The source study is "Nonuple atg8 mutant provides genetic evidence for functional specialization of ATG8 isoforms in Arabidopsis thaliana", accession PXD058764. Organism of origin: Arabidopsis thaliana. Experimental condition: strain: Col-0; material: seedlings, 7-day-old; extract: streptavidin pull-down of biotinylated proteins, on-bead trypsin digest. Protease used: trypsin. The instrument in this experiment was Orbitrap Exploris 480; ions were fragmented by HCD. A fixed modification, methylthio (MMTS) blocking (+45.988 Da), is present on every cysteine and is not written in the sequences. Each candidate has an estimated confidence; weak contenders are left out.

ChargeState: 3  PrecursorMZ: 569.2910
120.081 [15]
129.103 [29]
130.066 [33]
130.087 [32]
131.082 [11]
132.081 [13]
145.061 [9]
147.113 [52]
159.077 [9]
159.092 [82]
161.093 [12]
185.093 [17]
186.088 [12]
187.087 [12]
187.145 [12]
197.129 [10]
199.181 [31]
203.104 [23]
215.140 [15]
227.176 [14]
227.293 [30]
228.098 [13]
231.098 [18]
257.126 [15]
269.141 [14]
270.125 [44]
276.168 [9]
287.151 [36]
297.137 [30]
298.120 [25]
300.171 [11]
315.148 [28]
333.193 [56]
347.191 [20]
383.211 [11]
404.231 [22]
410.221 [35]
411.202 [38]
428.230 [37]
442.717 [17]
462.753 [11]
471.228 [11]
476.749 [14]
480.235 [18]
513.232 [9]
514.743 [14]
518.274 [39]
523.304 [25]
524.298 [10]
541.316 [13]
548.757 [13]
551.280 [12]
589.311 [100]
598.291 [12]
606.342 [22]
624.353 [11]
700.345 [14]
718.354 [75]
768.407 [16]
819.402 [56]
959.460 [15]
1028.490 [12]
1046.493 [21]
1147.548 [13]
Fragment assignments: 147.113 y1 +K | 333.193 y2 +W | 404.231 y3 +A | 518.274 y4 +N | 589.311 y5 +A | 718.354 y6 +E | 819.402 y7 +T | 315.148 b2 +QW | 428.230 b3 +L | 541.316 b4 +L | 129.103 y1-H2O | 130.087 y1-NH3 | 700.345 y6-H2O | 959.460 y9-H2O | 480.235 y9-H2O^2+ | 1046.493 y10-H2O | 1147.548 y11-H2O | 297.137 b2-H2O | 298.120 b2-NH3 | 410.221 b3-H2O | 411.202 b3-NH3 | 523.304 b4-H2O | 624.353 b5-H2O | 768.407 b7-H2O | 287.151 a2 | 131.082 internal-GT-CO | 145.061 internal-SG | 159.077 internal-GT | 185.093 internal-TT-H2O | 186.088 internal-AN | 187.145 internal-LT-CO | 197.129 internal-LT-H2O | 199.181 internal-LL-CO | 203.104 internal-TT | 215.140 internal-LT | 227.176 internal-LL | 231.098 internal-TE | 257.126 internal-ANA | 300.171 internal-WL | 159.092 W immonium
ID: QWLLTSGTTEANAWK
Estimated confidence: 0.99
Close rivals: nothing close
Molecular formula: C77H116N20O24
Theoretical neutral mass: 1704.8471 Da
Intensity explained: 75%
Bonds covered: 10 of 14
From protein: Streptavidin (P22629)
Organism: Streptomyces avidinii
Measured neutral mass: 1704.851 Da
Order not fixed by the main ion series: Q1-W2, T5-T8